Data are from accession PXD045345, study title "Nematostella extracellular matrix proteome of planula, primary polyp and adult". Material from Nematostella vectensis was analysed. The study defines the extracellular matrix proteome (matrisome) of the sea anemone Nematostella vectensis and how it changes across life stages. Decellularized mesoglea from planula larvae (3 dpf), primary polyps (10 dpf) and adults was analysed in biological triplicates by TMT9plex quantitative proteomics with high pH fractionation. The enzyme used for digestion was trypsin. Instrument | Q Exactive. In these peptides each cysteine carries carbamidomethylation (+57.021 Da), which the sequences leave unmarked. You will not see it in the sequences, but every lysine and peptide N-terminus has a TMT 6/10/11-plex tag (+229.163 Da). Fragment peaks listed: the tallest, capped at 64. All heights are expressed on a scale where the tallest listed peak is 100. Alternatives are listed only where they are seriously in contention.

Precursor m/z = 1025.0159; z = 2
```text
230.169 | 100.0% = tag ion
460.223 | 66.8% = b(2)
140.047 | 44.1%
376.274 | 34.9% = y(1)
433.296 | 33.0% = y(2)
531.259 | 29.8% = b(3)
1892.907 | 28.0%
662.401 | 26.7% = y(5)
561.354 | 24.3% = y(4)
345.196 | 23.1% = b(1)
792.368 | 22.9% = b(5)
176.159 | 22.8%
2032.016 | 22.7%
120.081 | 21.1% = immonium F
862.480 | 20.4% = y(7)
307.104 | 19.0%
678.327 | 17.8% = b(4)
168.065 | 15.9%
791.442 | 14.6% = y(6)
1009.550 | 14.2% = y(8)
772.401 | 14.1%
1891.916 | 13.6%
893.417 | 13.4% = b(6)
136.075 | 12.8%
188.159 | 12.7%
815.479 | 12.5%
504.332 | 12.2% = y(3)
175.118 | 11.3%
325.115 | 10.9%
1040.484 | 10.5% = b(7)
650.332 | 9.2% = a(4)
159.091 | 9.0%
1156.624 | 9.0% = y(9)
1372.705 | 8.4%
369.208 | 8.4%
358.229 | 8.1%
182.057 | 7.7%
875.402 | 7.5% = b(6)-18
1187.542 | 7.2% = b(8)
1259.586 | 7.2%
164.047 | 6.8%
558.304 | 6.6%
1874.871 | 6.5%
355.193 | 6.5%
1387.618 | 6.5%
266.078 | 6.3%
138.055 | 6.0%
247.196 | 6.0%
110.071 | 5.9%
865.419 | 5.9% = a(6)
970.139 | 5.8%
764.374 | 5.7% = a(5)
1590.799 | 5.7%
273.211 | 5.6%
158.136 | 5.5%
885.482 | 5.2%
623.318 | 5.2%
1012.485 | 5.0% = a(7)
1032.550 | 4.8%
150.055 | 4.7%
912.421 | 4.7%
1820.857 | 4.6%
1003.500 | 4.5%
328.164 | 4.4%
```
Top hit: DDAFNTFFAETGAGK
Reliability: confident
Elemental formula: C87[13C]8H139N19[15N]2O29 | Calculated monoisotopic mass: 2048.0257 Da | Error: -4.1 ppm | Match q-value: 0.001 | Precursor neutral mass: 2048.017 Da